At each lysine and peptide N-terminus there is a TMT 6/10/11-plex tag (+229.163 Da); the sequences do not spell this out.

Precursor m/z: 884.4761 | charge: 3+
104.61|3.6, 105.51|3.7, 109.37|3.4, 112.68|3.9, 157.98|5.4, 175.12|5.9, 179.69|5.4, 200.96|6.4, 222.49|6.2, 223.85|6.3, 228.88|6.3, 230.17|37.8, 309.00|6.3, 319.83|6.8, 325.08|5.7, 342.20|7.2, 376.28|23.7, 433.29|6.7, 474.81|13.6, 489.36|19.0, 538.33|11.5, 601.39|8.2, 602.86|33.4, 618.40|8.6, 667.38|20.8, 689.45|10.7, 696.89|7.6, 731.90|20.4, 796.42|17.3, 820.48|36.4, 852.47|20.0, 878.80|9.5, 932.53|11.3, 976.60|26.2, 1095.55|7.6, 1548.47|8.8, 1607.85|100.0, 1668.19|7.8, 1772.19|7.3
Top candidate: KNFQVEEEEQNEAELK [99%]
Mods: only the fixed ones; Theoretical neutral mass: 2650.4059 Da; Mass error: +0.2 ppm; Matched intensity: 45%; Backbone bonds with an ion: 11 of 15; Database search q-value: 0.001
Matched peaks:
104.61|3.6 [?], 105.51|3.7 [?], 109.37|3.4 [?], 112.68|3.9 [?], 157.98|5.4 [?], 175.12|5.9 [?], 179.69|5.4 [?], 200.96|6.4 [?], 222.49|6.2 [?], 223.85|6.3 [?], 228.88|6.3 [?], 230.17|37.8 [whole tag], 309.00|6.3 [?], 319.83|6.8 [?], 325.08|5.7 [?], 342.20|7.2 [?], 376.28|23.7 [y1], 433.29|6.7 [?], 474.81|13.6 [?], 489.36|19.0 [y2], 538.33|11.5 [b5^2], 601.39|8.2 [?], 602.86|33.4 [b6^2], 618.40|8.6 [y3], 667.38|20.8 [b7^2], 689.45|10.7 [y4], 696.89|7.6 [?], 731.90|20.4 [b8^2], 796.42|17.3 [b9^2], 820.48|36.4 [?], 852.47|20.0 [?], 878.80|9.5 [precursor-NH3^3], 932.53|11.3 [y6], 976.60|26.2 [b4], 1095.55|7.6 [?], 1548.47|8.8 [?], 1607.85|100.0 [?], 1668.19|7.8 [?], 1772.19|7.3 [?]

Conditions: Organism of origin: Canis lupus familiaris. Sample conditions: strain: MDCK-II. Digestion of the proteins employed trypsin. Acquisition instrument: Orbitrap Fusion Lumos.